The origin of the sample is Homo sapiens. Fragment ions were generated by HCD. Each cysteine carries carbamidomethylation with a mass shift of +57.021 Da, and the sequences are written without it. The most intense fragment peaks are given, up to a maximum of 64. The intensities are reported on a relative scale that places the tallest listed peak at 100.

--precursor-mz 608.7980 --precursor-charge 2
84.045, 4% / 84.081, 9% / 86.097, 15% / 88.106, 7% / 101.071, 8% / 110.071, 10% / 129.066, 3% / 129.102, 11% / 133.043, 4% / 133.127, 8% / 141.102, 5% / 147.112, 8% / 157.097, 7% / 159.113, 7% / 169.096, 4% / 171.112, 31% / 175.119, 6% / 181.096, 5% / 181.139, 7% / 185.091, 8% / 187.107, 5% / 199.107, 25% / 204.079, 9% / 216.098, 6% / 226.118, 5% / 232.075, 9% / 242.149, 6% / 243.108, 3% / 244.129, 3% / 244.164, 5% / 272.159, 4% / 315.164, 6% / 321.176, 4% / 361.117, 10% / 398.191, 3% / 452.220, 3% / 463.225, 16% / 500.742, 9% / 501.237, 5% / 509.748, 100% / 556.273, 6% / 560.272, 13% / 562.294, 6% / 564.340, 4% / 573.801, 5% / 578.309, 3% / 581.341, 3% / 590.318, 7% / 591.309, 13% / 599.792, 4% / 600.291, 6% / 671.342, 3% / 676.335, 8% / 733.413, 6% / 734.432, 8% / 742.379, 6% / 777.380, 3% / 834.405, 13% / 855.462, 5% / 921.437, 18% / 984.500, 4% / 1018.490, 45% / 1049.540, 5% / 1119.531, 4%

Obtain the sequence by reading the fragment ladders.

The precursor at m/z 608.7980, charge 2+, has a neutral mass of 1215.581 Da.

y series from the C-terminal end, starting value H2O + H+ (19.018):
y1 175.119: +156.101 = R
y 463.225: +288.106 = a mass that would fit C(+57.02) + K, or C(+57.02) + Q
y 562.294: +99.069 = V
y 676.335: +114.041 = N
y 777.380: +101.045 = T
y 834.405: +57.025 = G
y 921.437: +87.032 = S
y 1018.490: +97.053 = P
y 1119.531: +101.041 = T
Intact peptide (MH+) less the final y ion: 97.06 = P

Putting the steps together: PTPSGTNV{288.106}R. This is not a full sequence.

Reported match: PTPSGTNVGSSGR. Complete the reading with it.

GSSG weighs 288.107, for the gap of 288.106.
Its calculated mass is 1215.584 Da, and the precursor gives 1215.581.

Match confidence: firm, 99%
Fragment annotation:
ion	m/z
y1 +R	175.12
y5	463.23
y6 +V	562.29
y7 +N	676.34
y8 +T	777.38
y9 +G	834.41
y10 +S	921.44
y11 +P	1018.49
y11^2	509.75
y12 +T	1119.53
y12^2	560.27
b2 +PT	199.11
y10-18^2	452.22
y11-18^2	500.74
y11-17^2	501.24
b2-18	181.10
a2	171.11
prec-18^2	599.79
prec-17^2	600.29
VG-28 internal	129.10
VG internal	157.10
PS internal	185.09
TN internal	216.10
VGS-18 internal	226.12
VGS internal	244.13
TNV internal	315.16
PSGTNV internal	556.27